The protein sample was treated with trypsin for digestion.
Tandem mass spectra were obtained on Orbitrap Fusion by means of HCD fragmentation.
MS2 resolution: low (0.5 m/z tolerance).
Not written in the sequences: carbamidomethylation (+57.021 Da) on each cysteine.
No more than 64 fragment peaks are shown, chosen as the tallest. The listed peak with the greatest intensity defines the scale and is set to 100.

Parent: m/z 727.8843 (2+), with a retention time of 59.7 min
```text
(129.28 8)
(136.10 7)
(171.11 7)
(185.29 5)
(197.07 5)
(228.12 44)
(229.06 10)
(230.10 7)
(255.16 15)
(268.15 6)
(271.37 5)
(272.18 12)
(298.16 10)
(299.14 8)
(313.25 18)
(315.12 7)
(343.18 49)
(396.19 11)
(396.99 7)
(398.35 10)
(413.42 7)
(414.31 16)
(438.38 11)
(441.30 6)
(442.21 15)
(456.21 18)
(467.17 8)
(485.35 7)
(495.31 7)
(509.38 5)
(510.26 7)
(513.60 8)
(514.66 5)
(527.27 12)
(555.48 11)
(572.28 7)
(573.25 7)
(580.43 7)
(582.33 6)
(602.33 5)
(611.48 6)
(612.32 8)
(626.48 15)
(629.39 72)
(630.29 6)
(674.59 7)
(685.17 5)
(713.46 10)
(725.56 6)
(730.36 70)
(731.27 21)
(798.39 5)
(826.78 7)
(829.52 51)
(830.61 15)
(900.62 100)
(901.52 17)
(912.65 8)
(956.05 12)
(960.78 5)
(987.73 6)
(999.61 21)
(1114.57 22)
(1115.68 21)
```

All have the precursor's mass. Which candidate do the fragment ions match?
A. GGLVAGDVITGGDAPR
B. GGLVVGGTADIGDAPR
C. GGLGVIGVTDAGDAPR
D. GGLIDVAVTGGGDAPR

D (GGLIDVAVTGGGDAPR). Matched b and y ions by option: 5 for A, 3 for B, 4 for C and 15 for D.

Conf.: 0.99
Fragment annotation:
- 228.12: b3
- 255.16: y2-NH3
- 272.18: y2
- 313.25: a4
- 343.18: y3
- 438.38: b5-H2O
- 441.30: y4-NH3
- 456.21: b5
- 527.27: a6
- 555.48: b6
- 572.28: y6
- 611.48: y7-H2O
- 612.32: y7-NH3
- 626.48: b7
- 629.39: y7
- 630.29: y7 13C
- 713.46: y8-NH3
- 725.56: b8
- 730.36: y8
- 731.27: y8 13C
- 829.52: y9
- 830.61: y9 13C
- 900.62: y10
- 901.52: y10 13C
- 912.65: a11
- 999.61: y11
- 1114.57: y12